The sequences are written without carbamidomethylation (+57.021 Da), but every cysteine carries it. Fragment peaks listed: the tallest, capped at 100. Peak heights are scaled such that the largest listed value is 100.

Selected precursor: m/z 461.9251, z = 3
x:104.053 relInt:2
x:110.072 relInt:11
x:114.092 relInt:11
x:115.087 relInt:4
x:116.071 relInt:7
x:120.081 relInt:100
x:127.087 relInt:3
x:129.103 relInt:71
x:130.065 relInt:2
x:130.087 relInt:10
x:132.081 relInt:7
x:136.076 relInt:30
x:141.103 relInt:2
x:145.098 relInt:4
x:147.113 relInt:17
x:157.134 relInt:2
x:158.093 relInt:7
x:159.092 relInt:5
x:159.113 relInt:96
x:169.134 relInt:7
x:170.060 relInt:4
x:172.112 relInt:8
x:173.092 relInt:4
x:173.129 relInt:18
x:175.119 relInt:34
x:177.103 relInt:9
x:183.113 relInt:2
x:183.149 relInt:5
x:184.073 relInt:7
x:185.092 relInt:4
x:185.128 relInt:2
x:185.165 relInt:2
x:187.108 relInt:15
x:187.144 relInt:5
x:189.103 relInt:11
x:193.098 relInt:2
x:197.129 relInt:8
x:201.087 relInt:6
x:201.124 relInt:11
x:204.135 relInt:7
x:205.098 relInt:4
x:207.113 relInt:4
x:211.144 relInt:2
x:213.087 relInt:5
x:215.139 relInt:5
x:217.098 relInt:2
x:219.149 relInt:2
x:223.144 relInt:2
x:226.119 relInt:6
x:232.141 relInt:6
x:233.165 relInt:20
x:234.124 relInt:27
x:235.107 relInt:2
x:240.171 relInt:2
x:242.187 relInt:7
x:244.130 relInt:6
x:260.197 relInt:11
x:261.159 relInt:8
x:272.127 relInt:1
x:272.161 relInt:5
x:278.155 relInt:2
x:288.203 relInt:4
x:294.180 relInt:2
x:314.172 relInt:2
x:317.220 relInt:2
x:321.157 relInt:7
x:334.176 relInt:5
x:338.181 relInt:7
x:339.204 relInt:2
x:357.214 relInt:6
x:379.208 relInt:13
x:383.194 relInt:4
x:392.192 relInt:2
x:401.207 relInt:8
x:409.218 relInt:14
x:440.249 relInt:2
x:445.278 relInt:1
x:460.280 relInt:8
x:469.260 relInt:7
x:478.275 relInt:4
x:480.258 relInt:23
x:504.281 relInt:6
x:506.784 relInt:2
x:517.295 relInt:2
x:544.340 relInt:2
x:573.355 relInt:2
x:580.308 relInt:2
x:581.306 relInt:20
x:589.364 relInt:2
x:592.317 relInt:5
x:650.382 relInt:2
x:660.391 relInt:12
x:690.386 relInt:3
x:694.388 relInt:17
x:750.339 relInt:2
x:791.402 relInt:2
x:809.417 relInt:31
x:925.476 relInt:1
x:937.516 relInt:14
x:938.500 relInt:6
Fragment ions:
y1 175.119
y2 338.181
y3 409.218
y4 480.258
y5 581.306
y6 694.388
y7 809.417
y8 937.516
y8++ 469.260
b2 187.108
b3 334.176
b6 690.386
y1-NH3 158.093
y2-NH3 321.157
y3-NH3 392.192
y7-H2O 791.402
y9-NH3++ 517.295
a2 159.113
internal TA-CO 145.098
internal TA 173.092
internal IT-CO 187.144
internal IT-H2O 197.129
internal AY-CO 207.113
internal IT 215.139
internal FL-CO 233.165
internal AY 235.107
internal LK 242.187
internal KD 244.130
internal FL 261.159
internal LKD 357.214
internal DITA 401.207
internal FLKD 504.281
Imm-F 120.081
Imm-Y 136.076
Top candidate: SVFLKDITAAYR [99%]
PTMs: none
Molecular formula: C64H102N16O18
Theoretical neutral mass: 1382.7558 Da
Mass error: -1.7 ppm
Matched intensity: 56%
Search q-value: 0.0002
Precursor neutral mass: 1382.753 Da

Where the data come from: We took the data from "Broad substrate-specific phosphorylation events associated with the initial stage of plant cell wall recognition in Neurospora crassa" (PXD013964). The sample comes from Neurospora crassa. The sample: strain: FGSC 2489; genotype: wild type; medium: Vogel's salts, pre-grown on 2% sucrose; treatment: D-galacturonic acid + L-rhamnose; dose: 1 mM each; time: 2 minute. The sample was digested using trypsin. Tandem mass spectra were obtained on Q Exactive.